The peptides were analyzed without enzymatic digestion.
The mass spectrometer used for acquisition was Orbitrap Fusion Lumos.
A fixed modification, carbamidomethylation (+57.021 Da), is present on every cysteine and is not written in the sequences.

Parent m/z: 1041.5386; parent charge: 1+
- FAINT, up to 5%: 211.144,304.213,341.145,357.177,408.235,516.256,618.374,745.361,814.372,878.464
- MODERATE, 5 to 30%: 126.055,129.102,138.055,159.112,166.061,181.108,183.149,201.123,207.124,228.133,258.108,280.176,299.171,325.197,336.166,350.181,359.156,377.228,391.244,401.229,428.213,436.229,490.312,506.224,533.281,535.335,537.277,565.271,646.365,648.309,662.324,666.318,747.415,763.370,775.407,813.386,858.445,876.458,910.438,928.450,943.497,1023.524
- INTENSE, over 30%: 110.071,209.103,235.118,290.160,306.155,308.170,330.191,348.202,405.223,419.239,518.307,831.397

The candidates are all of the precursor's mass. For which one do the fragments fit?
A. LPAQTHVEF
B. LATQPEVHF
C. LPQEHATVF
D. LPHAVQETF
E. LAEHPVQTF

Candidate D, LPHAVQETF. Per candidate, the matched b and y ions number 5 for A, 2 for B, 4 for C, 9 for D and 3 for E.

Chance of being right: 0.99
What each peak is: 110.071 (Imm-H); 183.149 (a2); 211.144 (b2); 299.171 (internal AVQ); 306.155 (internal PHA); 308.170 (internal HAV); 341.145 (internal QET-18); 348.202 (b3); 357.177 (internal VQE); 359.156 (internal QET); 391.244 (a4); 401.229 (b4-18); 405.223 (internal PHAV); 419.239 (b4); 428.213 (internal AVQE); 436.229 (internal HAVQ); 490.312 (a5); 506.224 (y4-18); 518.307 (b5); 533.281 (internal PHAVQ); 618.374 (a6); 646.365 (b6); 662.324 (internal PHAVQE); 747.415 (a7); 775.407 (b7); 813.386 (y7-18); 814.372 (y7-17); 831.397 (y7); 858.445 (b8-18); 876.458 (b8); 910.438 (y8-18); 928.450 (y8); 1023.524 (p-18)